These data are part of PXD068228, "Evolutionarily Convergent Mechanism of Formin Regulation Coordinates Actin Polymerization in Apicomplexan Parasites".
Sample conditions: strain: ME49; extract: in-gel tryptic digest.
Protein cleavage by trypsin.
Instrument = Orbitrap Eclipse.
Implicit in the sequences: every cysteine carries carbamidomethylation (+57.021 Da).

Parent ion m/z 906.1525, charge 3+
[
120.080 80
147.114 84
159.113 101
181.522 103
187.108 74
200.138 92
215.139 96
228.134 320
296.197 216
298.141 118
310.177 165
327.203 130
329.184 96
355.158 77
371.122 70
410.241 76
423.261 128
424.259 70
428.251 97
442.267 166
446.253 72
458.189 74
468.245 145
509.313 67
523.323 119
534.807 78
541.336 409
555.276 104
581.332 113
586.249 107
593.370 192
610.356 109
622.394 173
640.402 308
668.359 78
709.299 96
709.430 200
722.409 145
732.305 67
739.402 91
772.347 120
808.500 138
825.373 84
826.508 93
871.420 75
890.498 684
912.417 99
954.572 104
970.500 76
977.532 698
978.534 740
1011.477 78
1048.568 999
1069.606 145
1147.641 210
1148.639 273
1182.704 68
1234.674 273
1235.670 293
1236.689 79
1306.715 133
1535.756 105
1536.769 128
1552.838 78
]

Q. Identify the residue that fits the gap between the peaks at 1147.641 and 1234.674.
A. The interval measures 87.033 and matches serine (S), residue mass 87.032.

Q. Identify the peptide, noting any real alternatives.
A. LTVQVVSVQNLDDASVASPAEGLLYK (firm, 99%)

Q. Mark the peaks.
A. {"147.114": "y1", "310.177": "y2", "423.261": "y3", "593.370": "y5", "722.409": "y6", "890.498": "y8", "977.532": "y9", "1048.568": "y10", "1147.641": "y11", "1234.674": "y12", "1535.756": "y15", "215.139": "b2", "442.267": "b4", "541.336": "b5", "640.402": "b6", "826.508": "b8", "954.572": "b9", "296.197": "b3-H2O", "424.259": "b4-H2O", "523.323": "b5-H2O", "622.394": "b6-H2O", "709.430": "b7-H2O", "808.500": "b8-H2O", "159.113": "internal VS-CO", "187.108": "internal VS", "200.138": "internal VQ-CO", "228.134": "internal VQ", "298.141": "internal PAE", "327.203": "internal VQV", "329.184": "internal TVQ", "428.251": "internal TVQV", "458.189": "internal NLDD", "468.245": "internal PAEGL", "581.332": "internal PAEGLL", "978.534": "y9 iso1", "1148.639": "y11 iso1", "1235.670": "y12 iso1", "1536.769": "y15 iso1"}

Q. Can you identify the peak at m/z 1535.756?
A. What appears at m/z 1535.756 is y15, namely the last 15 residues (DDASVASPAEGLLYK), charge 1+.

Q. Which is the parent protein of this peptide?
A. Multi-pass transmembrane protein (TGME49_267620, A0A125YH16), residues 154 to 179.